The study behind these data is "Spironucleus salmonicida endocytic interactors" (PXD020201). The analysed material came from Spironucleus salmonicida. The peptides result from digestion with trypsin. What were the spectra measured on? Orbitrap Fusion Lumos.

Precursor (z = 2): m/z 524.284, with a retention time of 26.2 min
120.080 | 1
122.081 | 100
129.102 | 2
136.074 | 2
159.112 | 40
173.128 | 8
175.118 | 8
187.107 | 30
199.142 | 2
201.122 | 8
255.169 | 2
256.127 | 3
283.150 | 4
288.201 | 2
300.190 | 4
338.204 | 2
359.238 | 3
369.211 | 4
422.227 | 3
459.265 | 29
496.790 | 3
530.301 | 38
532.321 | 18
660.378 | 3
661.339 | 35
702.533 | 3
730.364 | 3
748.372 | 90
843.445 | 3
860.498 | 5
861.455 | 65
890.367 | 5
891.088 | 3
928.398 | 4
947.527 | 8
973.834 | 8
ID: SVLSMAGNLR (near certain, 99%)
Modifications: none
Molecular formula: C43H78N14O14S
Bonds covered: 7 of 9
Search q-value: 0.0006
Protein match: Dynein heavy chain (SS50377_13758, V6LR57)
Species: Spironucleus salmonicida
Neutral mass: 1046.553 Da
Assignments: y1 = 175.12 | y2 = 288.20 | y4 = 459.27 | y5 = 530.30 | y6 = 661.34 | y7 = 748.37 | y8 = 861.46 | b2 = 187.11 | b3 = 300.19 | y7-H2O = 730.36 | y8-H2O = 843.45 | y8-H2O++ = 422.23 | b4-H2O = 369.21 | a2 = 159.11 | int. LS-CO = 173.13 | int. LS = 201.12